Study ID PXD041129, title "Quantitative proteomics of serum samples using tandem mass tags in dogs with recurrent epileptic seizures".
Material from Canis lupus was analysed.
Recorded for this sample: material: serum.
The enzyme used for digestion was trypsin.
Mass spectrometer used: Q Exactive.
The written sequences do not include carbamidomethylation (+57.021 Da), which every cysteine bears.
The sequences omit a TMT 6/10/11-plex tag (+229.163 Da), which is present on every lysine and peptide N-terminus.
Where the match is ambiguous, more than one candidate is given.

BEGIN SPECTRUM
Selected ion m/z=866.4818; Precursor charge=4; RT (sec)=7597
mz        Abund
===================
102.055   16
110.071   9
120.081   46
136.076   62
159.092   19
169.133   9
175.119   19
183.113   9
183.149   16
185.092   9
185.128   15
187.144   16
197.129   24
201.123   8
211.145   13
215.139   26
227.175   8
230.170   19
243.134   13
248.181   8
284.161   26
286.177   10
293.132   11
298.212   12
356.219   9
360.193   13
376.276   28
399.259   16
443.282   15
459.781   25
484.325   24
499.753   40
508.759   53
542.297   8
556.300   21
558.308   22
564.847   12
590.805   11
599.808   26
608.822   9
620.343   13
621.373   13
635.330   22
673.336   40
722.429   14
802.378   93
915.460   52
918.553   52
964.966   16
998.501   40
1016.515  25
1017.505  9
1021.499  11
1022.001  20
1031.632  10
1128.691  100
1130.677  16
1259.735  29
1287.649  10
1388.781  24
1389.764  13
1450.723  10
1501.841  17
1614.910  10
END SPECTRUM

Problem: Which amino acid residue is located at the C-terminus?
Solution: Arginine (R).

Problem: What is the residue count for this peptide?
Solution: Residues: 30.

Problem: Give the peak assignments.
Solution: immonium E at 102.06 | immonium H at 110.07 | immonium Y at 136.08 | int PV-CO at 169.13 | y1 at 175.12 | int LS-H2O at 183.11 | int PL-CO at 183.15 | int IA at 185.13 | int LT-CO at 187.14 | int PV at 197.13 | int LS at 201.12 | int PL at 211.15 | int LT at 215.14 | int LL at 227.18 | cleaved tag at 230.17 | int EL at 243.13 | int TIA at 286.18 | int IAL at 298.21 | int LLE at 356.22 | int ITIA at 399.26 | b3 at 443.28 | y8^2+ at 459.78 | y4 at 484.33 | b4 at 558.31 | y10^2+ at 564.85 | y5 at 621.37 | b5 at 673.34 | y6 at 722.43 | b6 at 802.38 | b7 at 915.46 | y8 at 918.55 | b8-H2O at 998.50 | b8 at 1016.52 | y9 at 1031.63 | y10 at 1128.69 | y11 at 1259.74 | b11 at 1287.65 | y12 at 1388.78 | b12 at 1450.72 | y13 at 1501.84

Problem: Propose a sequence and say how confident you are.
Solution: GGVDDELTLSAYITIALLEMPLPVTHPLVR [99%]

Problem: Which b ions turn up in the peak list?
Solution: b3, b4, b5, b6, b7, b8, b11 and b12.

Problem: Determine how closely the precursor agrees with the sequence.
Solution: The calculated m/z equals 866.4834; accordingly, the error equals -1.9 ppm.

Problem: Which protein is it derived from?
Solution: Pregnancy zone protein-like (LOC611458, A0A8P0NTM6), residues 1096 to 1125.

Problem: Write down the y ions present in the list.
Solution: y1, y4, y5, y6, y8, y9, y10, y11, y12 and y13.